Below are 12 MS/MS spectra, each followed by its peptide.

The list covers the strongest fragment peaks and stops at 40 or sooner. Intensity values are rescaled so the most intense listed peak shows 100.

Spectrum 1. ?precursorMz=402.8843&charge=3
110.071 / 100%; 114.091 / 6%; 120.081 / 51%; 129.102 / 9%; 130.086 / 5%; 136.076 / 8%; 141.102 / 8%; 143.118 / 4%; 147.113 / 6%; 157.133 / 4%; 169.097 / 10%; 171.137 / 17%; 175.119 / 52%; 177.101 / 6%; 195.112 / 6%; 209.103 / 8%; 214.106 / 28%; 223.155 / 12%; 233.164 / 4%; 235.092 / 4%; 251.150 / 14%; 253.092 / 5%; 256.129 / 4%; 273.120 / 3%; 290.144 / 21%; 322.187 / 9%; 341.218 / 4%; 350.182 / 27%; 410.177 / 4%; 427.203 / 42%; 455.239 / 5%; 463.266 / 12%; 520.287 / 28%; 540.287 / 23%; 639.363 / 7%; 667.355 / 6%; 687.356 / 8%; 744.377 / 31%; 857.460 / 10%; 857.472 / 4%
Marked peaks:
Imm-H: 110.071
a1: 114.091
Imm-F: 120.081
y1: 175.119
b2-H2O: 195.112
int(AH): 209.103
y3 2+: 214.106
int(HL-CO): 223.155
int(HL): 251.150
int(HD): 253.092
y2-NH3: 273.120
y2: 290.144
a3: 322.187
b3: 350.182
y3-NH3: 410.177
y3: 427.203
int(HLGF): 455.239
b4: 463.266
b5: 520.287
y4: 540.287
a6: 639.363
b6: 667.355
y5: 687.356
y6: 744.377
y7: 857.460
Shortlist:
1) (fo)-IAHLGFLHDR [0.85]

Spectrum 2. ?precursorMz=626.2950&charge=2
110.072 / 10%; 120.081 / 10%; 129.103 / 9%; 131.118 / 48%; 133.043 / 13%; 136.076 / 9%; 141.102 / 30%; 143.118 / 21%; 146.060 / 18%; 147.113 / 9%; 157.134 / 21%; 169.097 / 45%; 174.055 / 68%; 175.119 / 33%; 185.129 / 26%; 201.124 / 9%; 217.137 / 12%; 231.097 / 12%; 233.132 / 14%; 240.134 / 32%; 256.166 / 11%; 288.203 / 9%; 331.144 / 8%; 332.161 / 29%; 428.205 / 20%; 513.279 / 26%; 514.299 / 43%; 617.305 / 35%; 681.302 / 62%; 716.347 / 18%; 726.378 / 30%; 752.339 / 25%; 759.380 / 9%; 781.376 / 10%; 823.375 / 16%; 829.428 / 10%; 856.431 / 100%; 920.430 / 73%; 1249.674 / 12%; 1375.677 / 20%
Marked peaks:
Imm-F: 120.081
y1: 175.119
int(PAA): 240.134
b2: 332.161
y5-CH4SO: 617.305
y5: 681.302
y6: 752.339
y7-CH4SO: 759.380
y7: 823.375
y8-CH4SO: 856.431
y8: 920.430
Shortlist:
1) LW(diox)PAAPFM(ox)DR [0.85]

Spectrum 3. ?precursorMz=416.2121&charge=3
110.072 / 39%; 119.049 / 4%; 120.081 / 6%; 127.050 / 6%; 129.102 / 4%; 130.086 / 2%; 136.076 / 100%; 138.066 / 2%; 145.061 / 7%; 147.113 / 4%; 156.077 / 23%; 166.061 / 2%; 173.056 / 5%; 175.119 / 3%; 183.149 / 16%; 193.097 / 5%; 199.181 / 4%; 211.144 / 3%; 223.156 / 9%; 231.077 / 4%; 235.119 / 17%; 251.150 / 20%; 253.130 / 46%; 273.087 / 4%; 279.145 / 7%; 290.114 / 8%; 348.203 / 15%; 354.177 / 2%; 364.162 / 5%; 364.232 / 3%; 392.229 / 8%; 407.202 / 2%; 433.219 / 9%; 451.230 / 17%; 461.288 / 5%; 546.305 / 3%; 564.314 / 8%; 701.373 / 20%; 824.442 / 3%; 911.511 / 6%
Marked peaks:
Imm-H: 110.072
Imm-Y: 136.076
y1-H2O: 138.066
a2: 145.061
y1: 156.077
b2: 173.056
int(PI-CO): 183.149
int(PI): 211.144
int(IH-CO): 223.156
y2-H2O: 235.119
int(IH): 251.150
y2: 253.130
int(PIH): 348.203
y3: 354.177
int(IHL): 364.232
y4-H2O: 433.219
y4: 451.230
int(PIHL): 461.288
y5-H2O: 546.305
y5: 564.314
y6: 701.373
y8: 911.511
Shortlist:
1) DGYPIHLPTPH [0.99]

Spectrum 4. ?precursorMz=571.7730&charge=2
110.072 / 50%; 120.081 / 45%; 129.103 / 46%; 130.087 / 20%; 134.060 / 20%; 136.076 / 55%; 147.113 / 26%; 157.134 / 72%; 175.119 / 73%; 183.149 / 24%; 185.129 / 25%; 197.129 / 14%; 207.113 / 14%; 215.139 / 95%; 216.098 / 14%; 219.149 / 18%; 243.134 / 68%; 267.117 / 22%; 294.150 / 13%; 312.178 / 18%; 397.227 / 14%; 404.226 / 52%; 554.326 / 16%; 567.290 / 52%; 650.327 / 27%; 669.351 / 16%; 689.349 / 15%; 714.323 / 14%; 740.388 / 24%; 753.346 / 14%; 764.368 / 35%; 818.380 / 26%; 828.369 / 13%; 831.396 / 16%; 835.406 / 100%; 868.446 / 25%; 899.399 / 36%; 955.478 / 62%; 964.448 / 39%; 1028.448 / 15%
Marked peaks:
Imm-Y: 136.076
y1: 175.119
a2: 215.139
b2: 243.134
y4: 404.226
y5: 567.290
y6-CH4SO: 650.327
y6: 714.323
y7-CH4SO: 764.368
y7: 828.369
y8-CH4SO: 835.406
y8: 899.399
y9-CH4SO: 964.448
y9: 1028.448
Shortlist:
1) IEANM(ox)YGTAR picked at isotope +1 [0.99]

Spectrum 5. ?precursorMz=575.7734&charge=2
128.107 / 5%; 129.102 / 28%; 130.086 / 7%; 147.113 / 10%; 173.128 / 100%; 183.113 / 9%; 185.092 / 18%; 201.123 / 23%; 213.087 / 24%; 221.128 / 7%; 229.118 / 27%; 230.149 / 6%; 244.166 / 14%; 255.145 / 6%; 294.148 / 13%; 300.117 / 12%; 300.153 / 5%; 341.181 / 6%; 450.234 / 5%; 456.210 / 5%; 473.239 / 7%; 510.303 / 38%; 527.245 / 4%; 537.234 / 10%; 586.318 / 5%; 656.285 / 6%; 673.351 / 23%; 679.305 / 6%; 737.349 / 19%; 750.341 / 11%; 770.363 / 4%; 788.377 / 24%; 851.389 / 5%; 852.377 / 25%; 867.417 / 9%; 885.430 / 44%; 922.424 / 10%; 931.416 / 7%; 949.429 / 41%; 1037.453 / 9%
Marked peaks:
y1-H2O: 129.102
y1-NH3: 130.086
y1: 147.113
a2: 173.128
b2-H2O: 183.113
int(PD-CO): 185.092
b2: 201.123
int(PD): 213.087
y2-CH4SO: 230.149
y2: 294.148
int(PDS): 300.117
y4-CH4SO: 473.239
int(PDSLN): 527.245
y4: 537.234
y5-CH4SO: 586.318
int(PDSLNE): 656.285
y6-CH4SO: 673.351
y6: 737.349
y7-CH4SO: 788.377
y7: 852.377
y8-CH4SO: 885.430
y8-H2O: 931.416
y8: 949.429
Shortlist:
1) SIPDSLNEM(ox)K picked at isotope +1 [0.90]

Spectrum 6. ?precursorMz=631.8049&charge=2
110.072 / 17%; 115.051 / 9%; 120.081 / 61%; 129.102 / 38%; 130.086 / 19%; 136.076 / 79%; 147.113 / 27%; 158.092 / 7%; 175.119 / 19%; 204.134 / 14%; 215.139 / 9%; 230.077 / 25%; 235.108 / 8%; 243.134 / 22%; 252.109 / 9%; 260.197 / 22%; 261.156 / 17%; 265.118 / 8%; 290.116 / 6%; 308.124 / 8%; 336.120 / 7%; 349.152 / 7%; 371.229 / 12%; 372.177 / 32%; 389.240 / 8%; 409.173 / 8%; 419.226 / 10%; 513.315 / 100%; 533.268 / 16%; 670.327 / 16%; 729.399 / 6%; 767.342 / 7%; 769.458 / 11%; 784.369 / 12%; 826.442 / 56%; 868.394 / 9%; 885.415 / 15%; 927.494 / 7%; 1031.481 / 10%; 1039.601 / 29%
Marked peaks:
Imm-Y: 136.076
y1-NH3: 158.092
y1: 175.119
a3: 308.124
b3: 336.120
y4: 513.315
y6: 729.399
y7: 826.442
y8: 927.494
Shortlist:
1) N(deam)GYTPTDPQIR [0.95]

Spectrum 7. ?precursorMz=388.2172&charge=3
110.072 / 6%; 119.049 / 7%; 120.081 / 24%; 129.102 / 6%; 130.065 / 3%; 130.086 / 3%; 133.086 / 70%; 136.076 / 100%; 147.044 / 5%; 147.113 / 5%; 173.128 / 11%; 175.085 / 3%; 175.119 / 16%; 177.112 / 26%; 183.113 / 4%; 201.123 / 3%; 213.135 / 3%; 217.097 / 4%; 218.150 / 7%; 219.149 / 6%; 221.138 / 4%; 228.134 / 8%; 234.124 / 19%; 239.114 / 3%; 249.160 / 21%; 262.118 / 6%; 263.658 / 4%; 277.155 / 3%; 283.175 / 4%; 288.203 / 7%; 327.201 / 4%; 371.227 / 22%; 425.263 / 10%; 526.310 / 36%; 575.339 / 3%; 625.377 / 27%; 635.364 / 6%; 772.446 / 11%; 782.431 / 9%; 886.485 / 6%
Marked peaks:
Imm-H: 110.072
Imm-F: 120.081
Imm-Y: 136.076
int(VT-CO): 173.128
y1: 175.119
int(VT-H2O): 183.113
int(VT): 201.123
y3 2+: 213.135
int(LN): 228.134
int(NF-CO): 234.124
int(TH): 239.114
a2: 249.160
int(NF): 262.118
y4 2+: 263.658
b2: 277.155
y2: 288.203
y3: 425.263
y4: 526.310
y5: 625.377
y6: 772.446
y7: 886.485
Shortlist:
1) YLNFVTHIR [0.99]

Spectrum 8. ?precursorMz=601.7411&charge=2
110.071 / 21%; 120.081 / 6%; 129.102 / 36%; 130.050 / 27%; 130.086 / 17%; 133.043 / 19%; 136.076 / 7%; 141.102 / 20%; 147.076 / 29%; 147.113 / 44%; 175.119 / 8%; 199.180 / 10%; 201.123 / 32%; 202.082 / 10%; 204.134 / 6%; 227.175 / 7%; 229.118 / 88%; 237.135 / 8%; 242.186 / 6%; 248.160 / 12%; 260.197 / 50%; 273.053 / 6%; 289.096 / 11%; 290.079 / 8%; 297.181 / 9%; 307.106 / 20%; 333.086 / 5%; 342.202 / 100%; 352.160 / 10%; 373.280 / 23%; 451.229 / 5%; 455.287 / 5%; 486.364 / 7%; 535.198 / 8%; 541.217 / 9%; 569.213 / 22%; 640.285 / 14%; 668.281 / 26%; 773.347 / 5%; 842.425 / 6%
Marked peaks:
Imm-H: 110.071
y1-NH3: 130.050
Imm-C(cam): 133.043
y1: 147.076
y2-H2O: 289.096
y2-NH3: 290.079
y2: 307.106
b3: 333.086
int(DVH): 352.160
int(DVHV): 451.229
y4: 535.198
a5: 541.217
b5: 569.213
a6: 640.285
b6: 668.281
Shortlist:
1) GC(cam)DVHVPMC(cam)Q [0.99]

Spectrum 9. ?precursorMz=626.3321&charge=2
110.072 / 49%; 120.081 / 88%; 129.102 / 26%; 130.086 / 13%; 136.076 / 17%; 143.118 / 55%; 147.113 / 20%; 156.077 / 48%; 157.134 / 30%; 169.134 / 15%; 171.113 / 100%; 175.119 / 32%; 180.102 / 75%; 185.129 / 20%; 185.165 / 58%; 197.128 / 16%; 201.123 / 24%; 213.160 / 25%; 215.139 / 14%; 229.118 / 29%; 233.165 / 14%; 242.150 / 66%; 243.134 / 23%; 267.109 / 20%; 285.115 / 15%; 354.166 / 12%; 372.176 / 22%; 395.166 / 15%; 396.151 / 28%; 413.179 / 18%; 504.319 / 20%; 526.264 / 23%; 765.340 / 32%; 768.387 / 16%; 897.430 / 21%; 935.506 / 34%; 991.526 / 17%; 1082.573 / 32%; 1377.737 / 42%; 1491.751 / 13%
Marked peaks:
Imm-H: 110.072
a2: 143.118
y1: 156.077
b2: 171.113
b3: 242.150
y2-H2O: 267.109
y2: 285.115
int(LEE-H2O): 354.166
int(LEE): 372.176
y3-H2O: 395.166
y3-NH3: 396.151
y3: 413.179
y4: 526.264
y6: 768.387
y7: 897.430
Shortlist:
1) VAALEELLQEH [0.99]

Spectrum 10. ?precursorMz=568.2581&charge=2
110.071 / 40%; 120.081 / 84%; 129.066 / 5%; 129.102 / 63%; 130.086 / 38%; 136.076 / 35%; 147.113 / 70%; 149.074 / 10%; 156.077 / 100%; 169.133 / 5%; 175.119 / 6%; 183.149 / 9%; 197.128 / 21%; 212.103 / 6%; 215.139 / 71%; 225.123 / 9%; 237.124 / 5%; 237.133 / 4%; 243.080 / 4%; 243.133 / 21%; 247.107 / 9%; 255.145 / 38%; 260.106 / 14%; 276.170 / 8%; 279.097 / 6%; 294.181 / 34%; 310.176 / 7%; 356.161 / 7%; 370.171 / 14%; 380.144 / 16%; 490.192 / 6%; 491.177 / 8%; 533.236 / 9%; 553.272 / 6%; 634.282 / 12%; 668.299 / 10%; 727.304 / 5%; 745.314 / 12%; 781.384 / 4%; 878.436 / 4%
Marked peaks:
Imm-H: 110.071
Imm-Y: 136.076
y1: 156.077
a2: 215.139
b2-H2O: 225.123
y2-H2O: 237.133
b2: 243.133
y2: 255.145
int(MQ): 260.106
int(YD): 279.097
b3-H2O: 356.161
y3: 370.171
int(TYD): 380.144
y4: 533.236
y5: 634.282
y6-NH3: 745.314
Shortlist:
1) ELMQTYDVH [0.99]

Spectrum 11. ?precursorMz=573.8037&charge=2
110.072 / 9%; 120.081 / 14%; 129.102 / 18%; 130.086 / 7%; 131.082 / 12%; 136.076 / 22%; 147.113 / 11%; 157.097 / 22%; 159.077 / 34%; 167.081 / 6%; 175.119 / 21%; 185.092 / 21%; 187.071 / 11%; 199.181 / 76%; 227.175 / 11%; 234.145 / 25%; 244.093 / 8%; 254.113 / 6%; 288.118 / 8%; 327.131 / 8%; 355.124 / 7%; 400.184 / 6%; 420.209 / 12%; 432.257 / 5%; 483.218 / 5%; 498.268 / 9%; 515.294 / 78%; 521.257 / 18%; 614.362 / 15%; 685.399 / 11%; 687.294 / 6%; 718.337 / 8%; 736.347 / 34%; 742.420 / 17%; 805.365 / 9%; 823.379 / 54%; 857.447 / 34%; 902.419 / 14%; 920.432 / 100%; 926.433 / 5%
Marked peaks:
y1-H2O: 129.102
y1-NH3: 130.086
int(TG-CO): 131.082
y1: 147.113
int(PS-CO): 157.097
int(TG): 159.077
int(PS-H2O): 167.081
int(PS): 185.092
int(GE): 187.071
a2: 199.181
b2: 227.175
y2: 234.145
int(TGE): 288.118
int(PSSQ): 400.184
y4: 420.209
y5: 521.257
y7-H2O: 718.337
y7: 736.347
y8-H2O: 805.365
y8: 823.379
y9-H2O: 902.419
y9: 920.432
Shortlist:
1) LIPSSQTGESK [0.99]

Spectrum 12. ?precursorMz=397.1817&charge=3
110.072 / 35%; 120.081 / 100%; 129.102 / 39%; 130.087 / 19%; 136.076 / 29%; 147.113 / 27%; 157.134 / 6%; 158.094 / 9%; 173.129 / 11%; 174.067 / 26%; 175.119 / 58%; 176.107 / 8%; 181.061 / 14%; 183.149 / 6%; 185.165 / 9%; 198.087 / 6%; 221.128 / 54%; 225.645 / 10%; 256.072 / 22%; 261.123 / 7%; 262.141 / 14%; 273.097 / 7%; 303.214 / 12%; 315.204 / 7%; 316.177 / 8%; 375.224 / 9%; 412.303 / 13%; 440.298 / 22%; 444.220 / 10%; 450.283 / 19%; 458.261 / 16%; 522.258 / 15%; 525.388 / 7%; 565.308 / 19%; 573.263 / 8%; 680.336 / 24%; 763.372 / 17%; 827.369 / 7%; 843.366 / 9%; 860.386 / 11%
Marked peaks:
Imm-F: 120.081
y1-NH3: 158.094
y1: 175.119
a2: 221.128
y3 2+: 225.645
y2: 303.214
y3: 450.283
y4: 565.308
y5: 680.336
y6-CH4SO: 763.372
y6: 827.369
Shortlist:
1) TFNM(ox)DDFKR [0.99]

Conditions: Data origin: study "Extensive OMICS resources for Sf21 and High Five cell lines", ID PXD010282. The study covers Spodoptera frugiperda and Trichoplusia ni. Proteolytic enzyme: trypsin. The peak lists were processed by MaxQuant, which moves fragments of known charge to their 1+ m/z.